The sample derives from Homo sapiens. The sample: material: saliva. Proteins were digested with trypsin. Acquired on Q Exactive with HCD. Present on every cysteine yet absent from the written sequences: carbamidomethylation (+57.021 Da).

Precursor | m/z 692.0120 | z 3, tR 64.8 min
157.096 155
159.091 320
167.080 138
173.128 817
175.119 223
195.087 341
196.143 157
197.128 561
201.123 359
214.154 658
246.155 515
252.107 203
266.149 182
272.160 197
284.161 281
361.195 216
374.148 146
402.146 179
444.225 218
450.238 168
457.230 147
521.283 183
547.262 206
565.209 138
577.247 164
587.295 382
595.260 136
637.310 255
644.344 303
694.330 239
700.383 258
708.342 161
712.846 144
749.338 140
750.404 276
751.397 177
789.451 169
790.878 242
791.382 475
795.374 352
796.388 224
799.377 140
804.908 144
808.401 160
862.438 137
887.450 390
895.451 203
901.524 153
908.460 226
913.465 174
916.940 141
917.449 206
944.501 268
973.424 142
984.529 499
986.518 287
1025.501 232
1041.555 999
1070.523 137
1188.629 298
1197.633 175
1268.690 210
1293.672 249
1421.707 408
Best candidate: QLPSGCYANVGNLLHTAMK - 90%
Modified residues: only the fixed ones; Elemental formula: C89H144N26O27S2; Monoisotopic mass: 2073.0136 Da; Bond coverage: 8 of 18; Organism: Homo sapiens; Measured neutral mass: 2073.014 Da
Identified fragments:
214.154: a2
450.238: y4
587.295: y5
700.383: y6
796.388: y14++
916.940: y17++
917.449: y17++ iso1
973.424: b9-H2O
984.529: y9
1197.633: y11
1268.690: y12